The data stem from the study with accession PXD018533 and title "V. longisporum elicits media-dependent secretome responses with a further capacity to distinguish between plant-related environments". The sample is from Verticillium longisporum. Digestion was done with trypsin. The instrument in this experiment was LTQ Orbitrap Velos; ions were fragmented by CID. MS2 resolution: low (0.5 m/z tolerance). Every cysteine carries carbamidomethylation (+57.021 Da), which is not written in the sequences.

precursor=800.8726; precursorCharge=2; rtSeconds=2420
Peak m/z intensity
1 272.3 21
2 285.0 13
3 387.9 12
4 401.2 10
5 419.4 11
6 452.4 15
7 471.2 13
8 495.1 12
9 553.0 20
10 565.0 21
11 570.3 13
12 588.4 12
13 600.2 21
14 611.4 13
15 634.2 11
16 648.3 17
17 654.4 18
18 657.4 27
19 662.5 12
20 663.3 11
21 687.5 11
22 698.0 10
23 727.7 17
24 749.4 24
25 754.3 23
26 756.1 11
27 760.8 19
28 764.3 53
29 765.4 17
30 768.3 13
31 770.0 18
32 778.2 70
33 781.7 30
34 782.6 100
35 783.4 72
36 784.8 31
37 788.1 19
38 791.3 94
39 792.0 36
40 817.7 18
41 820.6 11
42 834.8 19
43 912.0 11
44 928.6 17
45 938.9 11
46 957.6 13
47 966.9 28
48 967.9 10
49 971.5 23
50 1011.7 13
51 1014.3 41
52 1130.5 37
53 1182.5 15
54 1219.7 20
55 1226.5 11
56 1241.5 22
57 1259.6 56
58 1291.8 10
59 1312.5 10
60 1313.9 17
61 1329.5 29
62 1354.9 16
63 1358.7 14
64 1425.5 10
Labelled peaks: 272.3 = y2, 419.4 = y3, 648.3 = y5, 749.4 = y6, 1130.5 = y9, 1259.6 = y10, 1358.7 = y11, 471.2 = b5, 1182.5 = b11, 1329.5 = b12, 401.2 = y3-H2O, 1312.5 = b12-NH3, 792.0 = precursor-H2O^2
Assignment: AGNVEYFATDNFPR
Reliability: confident, 99%
Runners-up: none
Chemical formula: C72H101N19O23 | Theoretical neutral mass: 1599.7318 Da | Precursor error: -0.7 ppm | Measured neutral mass: 1599.731 Da | Stretches of unproven order: A1-N3, Y6-A8, D10-N11, P13-R14